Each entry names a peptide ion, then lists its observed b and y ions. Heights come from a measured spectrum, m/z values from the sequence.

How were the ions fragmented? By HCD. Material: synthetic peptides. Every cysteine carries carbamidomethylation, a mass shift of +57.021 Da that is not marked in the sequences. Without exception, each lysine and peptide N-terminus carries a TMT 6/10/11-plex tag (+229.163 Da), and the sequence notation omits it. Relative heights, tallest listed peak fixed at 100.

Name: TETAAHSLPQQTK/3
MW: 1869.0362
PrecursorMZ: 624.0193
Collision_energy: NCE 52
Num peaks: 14
331.218 12 b1
376.276 22 y1
420.724 3 b6++
460.260 31 b2
464.240 2 b7++
477.323 19 y2
561.308 63 b3
605.382 13 y3
632.345 100 b4
633.338 21 b10++
703.382 78 b5
733.441 4 y4
830.493 5 y5
840.441 2 b6

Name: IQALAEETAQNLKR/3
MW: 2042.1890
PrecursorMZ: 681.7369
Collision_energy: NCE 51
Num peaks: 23
175.119 51 y1
266.692 1 y2++
343.254 66 b1
380.256 1 y4++
471.313 99 b2
479.803 1 y6++
530.327 2 y7++
532.377 5 y2
542.350 100 b3
645.461 4 y3
655.434 56 b4
726.471 35 b5
759.504 3 y4
855.514 19 b6
958.600 4 y6
984.556 8 b7
1059.647 5 y7
1085.604 1 b8
1188.690 3 y8
1317.732 1 y9
1388.770 3 y10
1501.854 1 y11
1572.891 1 y12

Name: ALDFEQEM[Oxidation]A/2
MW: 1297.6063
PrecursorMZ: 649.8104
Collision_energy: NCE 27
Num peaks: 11
237.090 92 y2
301.207 4 b1
366.133 22 y3
414.291 9 b2
494.192 8 y4
529.318 38 b3
623.234 1 y5
676.387 59 b4
805.429 100 b5
933.488 74 b6
1062.531 69 b7

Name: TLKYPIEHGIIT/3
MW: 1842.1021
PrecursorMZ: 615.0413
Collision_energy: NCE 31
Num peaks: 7
233.150 15 y2
482.815 15 b4++
587.884 25 b6++
652.405 100 b7++
720.934 20 b8++
749.445 40 b9++
805.987 15 b10++

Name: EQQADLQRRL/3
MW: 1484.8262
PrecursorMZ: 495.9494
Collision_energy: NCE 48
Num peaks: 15
132.102 8 y1
222.656 3 y3++
286.685 88 y4++
288.203 17 y2
343.227 39 y5++
359.213 85 b1
436.259 2 y7++
487.271 100 b2
564.318 5 y9++
572.363 5 y4
599.823 3 b8++
615.330 30 b3
685.447 3 y5
686.367 6 b4
801.394 19 b5

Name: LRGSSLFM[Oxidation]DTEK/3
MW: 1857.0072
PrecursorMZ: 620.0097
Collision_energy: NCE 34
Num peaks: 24
250.181 5 b2++
278.692 2 b3++
303.687 5 y3++
322.208 2 b4++
343.254 2 b1
365.724 14 b5++
376.276 61 y1
422.266 28 b6++
434.718 5 y5++
495.800 61 b7++
499.355 1 b2
505.318 64 y2
508.252 4 y6++
569.318 22 b8++
606.366 100 y3
626.831 48 b9++
677.355 8 b10++
721.393 58 y4
730.441 5 b5
741.877 7 b11++
843.525 19 b6
868.428 7 y5
990.593 13 b7
1015.497 2 y6

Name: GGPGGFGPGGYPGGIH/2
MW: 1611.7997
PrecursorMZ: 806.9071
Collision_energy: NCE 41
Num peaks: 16
156.077 100 y1
269.161 6 y2
287.192 8 b1
326.182 5 y3
344.213 14 b2
383.204 5 y4
441.266 2 b3
480.257 15 y5
498.287 9 b4
555.309 22 b5
558.267 1 y12++
702.377 16 b6
759.399 25 b7
913.473 6 b9
970.494 12 b10
1133.558 4 b11

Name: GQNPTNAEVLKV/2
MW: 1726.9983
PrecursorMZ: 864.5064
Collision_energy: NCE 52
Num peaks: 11
287.192 100 b1
415.250 78 b2
475.344 19 y2
529.293 79 b3
588.428 12 y3
626.346 6 b4
687.497 3 y4
727.394 7 b5
841.437 15 b6
912.474 5 b7
1041.516 4 b8

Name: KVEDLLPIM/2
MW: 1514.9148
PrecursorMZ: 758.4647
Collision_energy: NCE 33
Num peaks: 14
263.142 5 y2
360.195 38 y3
465.787 51 b4++
473.279 3 y4
522.329 51 b5++
578.871 100 b6++
587.428 3 b1
627.397 27 b7++
683.939 15 b8++
686.497 2 b2
815.539 2 b3
930.566 14 b4
1043.650 22 b5
1156.734 43 b6